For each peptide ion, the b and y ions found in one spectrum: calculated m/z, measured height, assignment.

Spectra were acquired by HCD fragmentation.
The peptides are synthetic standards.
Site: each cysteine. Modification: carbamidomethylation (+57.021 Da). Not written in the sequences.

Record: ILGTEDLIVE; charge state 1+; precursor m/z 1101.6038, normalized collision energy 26
(514.287 5) = b5
(629.314 53) = b6
(742.398 100) = b7
(855.482 62) = b8
(954.551 22) = b9

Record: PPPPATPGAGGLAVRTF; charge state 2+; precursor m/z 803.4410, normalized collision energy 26
(195.113 7) = b2
(706.388 100) = y15++
(754.915 61) = y16++
(1045.579 7) = y11
(1314.716 4) = y14
(1411.769 11) = y15

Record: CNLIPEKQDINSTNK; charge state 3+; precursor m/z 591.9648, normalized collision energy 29
(147.113 6) = y1
(261.156 5) = y2
(275.081 27) = b2
(362.203 1) = y3
(388.165 38) = b3
(449.235 4) = y4
(501.249 7) = b4
(524.275 7) = y9++
(563.278 9) = y5
(588.796 2) = y10++
(606.308 4) = b10++
(637.323 100) = y11++
(676.362 6) = y6
(693.865 18) = y12++
(750.407 6) = y13++
(791.389 9) = y7
(807.428 2) = y14++
(919.448 8) = y8
(1047.543 5) = y9
(1273.638 5) = y11

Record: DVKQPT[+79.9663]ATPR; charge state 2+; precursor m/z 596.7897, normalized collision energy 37
(175.119 24) = y1
(215.103 12) = b2
(272.172 57) = y2
(343.198 19) = b3
(361.665 11) = y6++
(373.219 20) = y3
(444.257 42) = y4
(471.256 100) = b4
(489.742 13) = y8++
(722.323 32) = y6

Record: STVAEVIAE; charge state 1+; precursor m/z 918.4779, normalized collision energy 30
(148.060 11) = y1
(219.098 13) = y2
(288.155 16) = b3
(359.193 40) = b4
(488.235 100) = b5
(587.304 59) = b6

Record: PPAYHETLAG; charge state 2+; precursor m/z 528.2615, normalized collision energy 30
(147.076 21) = y2
(195.113 2) = b2
(260.160 6) = y3
(283.640 4) = b5++
(348.161 17) = b6++
(398.685 100) = b7++
(429.213 3) = b4
(455.227 42) = b8++
(479.735 6) = y9++
(490.745 23) = b9++
(566.272 7) = b5
(627.310 1) = y6
(695.315 8) = b6
(796.362 24) = b7
(861.410 1) = y8
(909.446 12) = b8
(958.463 8) = y9

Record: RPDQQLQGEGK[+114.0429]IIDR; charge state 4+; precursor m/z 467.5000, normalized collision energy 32
(175.119 42) = y1
(202.119 1) = y3++
(249.127 12) = b4++
(254.161 42) = b2
(258.661 3) = y4++
(290.146 40) = y2
(313.156 12) = b5++
(369.188 52) = b3
(369.698 3) = b6++
(379.730 8) = y5++
(403.230 86) = y3
(408.240 12) = y6++
(433.728 2) = b7++
(472.762 8) = y7++
(497.247 61) = b4
(500.271 13) = y12+++
(501.272 13) = y8++
(516.314 88) = y4
(565.302 7) = y9++
(621.844 3) = y10++
(625.305 100) = b5
(676.339 6) = b11++
(738.389 19) = b6
(758.452 11) = y5
(815.473 30) = y6
(866.448 3) = b7
(923.469 3) = b8
(944.516 7) = y7
(1001.537 29) = y8
(1052.512 2) = b9
(1109.533 2) = b10
(1129.596 2) = y9

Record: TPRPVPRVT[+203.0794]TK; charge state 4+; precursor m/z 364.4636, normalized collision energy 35
(147.113 100) = y1
(178.108 10) = b3++
(199.108 10) = b2
(226.634 18) = b4++
(248.160 32) = y2
(355.209 74) = b3
(402.746 80) = b7++
(452.280 27) = b8++
(502.293 7) = y7++
(551.330 59) = b5